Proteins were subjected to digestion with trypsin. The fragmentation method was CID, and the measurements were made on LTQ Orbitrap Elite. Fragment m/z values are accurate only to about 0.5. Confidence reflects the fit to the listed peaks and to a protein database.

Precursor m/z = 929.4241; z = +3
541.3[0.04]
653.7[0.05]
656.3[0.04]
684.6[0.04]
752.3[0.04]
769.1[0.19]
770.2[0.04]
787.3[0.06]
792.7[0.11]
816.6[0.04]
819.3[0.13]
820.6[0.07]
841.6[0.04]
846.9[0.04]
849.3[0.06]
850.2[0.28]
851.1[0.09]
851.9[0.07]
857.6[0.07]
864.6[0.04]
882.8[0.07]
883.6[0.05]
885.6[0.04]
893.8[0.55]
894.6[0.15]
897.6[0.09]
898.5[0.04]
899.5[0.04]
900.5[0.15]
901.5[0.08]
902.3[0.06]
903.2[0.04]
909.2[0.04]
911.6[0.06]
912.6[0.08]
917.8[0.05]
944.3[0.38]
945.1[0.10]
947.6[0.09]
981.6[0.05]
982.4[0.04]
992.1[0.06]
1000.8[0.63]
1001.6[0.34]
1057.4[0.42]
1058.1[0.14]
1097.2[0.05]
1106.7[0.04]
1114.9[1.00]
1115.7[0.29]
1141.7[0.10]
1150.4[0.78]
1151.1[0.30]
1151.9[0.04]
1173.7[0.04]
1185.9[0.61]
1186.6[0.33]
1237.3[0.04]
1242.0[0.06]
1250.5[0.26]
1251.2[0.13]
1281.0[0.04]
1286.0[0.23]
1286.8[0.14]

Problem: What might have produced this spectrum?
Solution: TDAEAADLLTSDYDENDKPFITGER [high]

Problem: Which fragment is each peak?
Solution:
819.3 → y7
947.6 → y8
792.7 → y13(2+)
850.2 → y14(2+)
893.8 → y15(2+)
944.3 → y16(2+)
1000.8 → y17(2+)
1057.4 → y18(2+)
1114.9 → y19(2+)
1150.4 → y20(2+)
1185.9 → y21(2+)
1250.5 → y22(2+)
1286.0 → y23(2+)
900.5 → b9
541.3 → b6-H2O
656.3 → b7-H2O
901.5 → b9 isotope

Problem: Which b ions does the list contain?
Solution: b9.

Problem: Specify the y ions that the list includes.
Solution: y7, y8, y13, y14, y15, y16, y17, y18, y19, y20, y21, y22 and y23.

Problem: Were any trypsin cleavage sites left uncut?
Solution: No site was missed.